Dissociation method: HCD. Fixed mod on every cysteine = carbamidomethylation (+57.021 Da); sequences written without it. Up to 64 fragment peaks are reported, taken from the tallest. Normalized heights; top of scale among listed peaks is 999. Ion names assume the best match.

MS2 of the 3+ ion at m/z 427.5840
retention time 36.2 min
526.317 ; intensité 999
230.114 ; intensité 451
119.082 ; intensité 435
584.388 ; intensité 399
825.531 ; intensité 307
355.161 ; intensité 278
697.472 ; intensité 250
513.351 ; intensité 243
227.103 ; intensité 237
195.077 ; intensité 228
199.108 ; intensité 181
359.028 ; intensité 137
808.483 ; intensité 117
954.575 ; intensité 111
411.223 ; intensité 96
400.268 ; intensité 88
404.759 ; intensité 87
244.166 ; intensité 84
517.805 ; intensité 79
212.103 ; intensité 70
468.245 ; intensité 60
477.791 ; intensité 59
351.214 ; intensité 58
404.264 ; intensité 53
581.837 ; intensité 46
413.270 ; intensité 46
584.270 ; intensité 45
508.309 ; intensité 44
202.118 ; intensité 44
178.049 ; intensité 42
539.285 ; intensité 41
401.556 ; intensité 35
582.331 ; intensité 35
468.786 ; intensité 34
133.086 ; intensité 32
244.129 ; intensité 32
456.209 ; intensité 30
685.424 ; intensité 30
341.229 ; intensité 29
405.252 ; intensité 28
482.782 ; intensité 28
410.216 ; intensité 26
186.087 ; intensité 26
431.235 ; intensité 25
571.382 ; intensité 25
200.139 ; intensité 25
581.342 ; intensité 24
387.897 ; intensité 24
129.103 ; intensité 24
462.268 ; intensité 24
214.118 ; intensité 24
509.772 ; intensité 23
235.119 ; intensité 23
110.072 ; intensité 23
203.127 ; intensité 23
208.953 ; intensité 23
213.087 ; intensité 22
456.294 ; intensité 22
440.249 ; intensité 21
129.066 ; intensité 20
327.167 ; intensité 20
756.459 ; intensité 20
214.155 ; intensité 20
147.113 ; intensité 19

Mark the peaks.
y9(2+) at 526.317 | b2 at 230.114 | y5 at 584.388 | y7 at 825.531 | QPE internal at 355.161 | y6 at 697.472 | y4 at 513.351 | PE internal at 227.103 | PE-CO internal at 199.108 | y8 at 954.575 | y3 at 400.268 | y7-NH3(2+) at 404.759 | y2 at 244.166 | y9-NH3(2+) at 517.805 | b2-H2O at 212.103 | PEQL internal at 468.245 | y8(2+) at 477.791 | y9(3+) at 351.214 | y10-NH3(2+) at 581.837 | y7(2+) at 413.270 | b5 at 584.270 | a2 at 202.118 | PEQLA internal at 539.285 | y8-H2O(2+) at 468.786 | b4 at 456.209 | ALR internal at 341.229 | y10-H2O(2+) at 581.342 | y1-H2O at 129.103 | b2-NH3 at 213.087 | b3 at 327.167 | y1 at 147.113

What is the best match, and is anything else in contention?
TQPEQLALRPK
Posterior probability: 0.99